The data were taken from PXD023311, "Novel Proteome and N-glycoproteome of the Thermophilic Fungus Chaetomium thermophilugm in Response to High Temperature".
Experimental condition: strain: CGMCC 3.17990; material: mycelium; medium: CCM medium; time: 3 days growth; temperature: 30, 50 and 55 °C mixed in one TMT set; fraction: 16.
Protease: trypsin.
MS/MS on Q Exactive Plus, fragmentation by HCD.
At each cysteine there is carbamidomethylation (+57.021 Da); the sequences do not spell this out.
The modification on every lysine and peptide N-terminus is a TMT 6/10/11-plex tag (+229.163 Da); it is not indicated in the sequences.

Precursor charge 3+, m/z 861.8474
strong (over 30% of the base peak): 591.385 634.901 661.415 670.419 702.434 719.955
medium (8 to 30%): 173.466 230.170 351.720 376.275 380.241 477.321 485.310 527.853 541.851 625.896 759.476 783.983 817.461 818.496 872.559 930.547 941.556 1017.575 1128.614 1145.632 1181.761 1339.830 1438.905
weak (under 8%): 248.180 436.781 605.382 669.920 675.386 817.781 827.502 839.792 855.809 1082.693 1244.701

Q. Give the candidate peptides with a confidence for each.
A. KGDLPIVSAVQSLDPQTK
Probability correct: 0.99

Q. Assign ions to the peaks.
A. y1 376.28 | y2 477.32 | y3 605.38 | y4 702.43 | y4^2 351.72 | y5 817.46 | y6 930.55 | y7 1017.58 | y8 1145.63 | y9 1244.70 | b3 759.48 | b3^2 380.24 | b4 872.56 | b4^2 436.78 | b5^2 485.31 | b6 1082.69 | b6^2 541.85 | b7 1181.76 | b7^2 591.39 | b8^2 634.90 | b9 1339.83 | b9^2 670.42 | b10 1438.91 | b10^2 719.96 | b11^2 783.98 | b12^2 827.50 | b14^2 941.56 | y8-17 1128.61 | b8-18^2 625.90 | b9-18^2 661.42 | b12-18^2 818.50 | tag ion 230.17

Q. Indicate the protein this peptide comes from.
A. Uncharacterized protein (CTHT_0029880, G0S8H3, Chaetomium thermophilum), residues 557 to 574.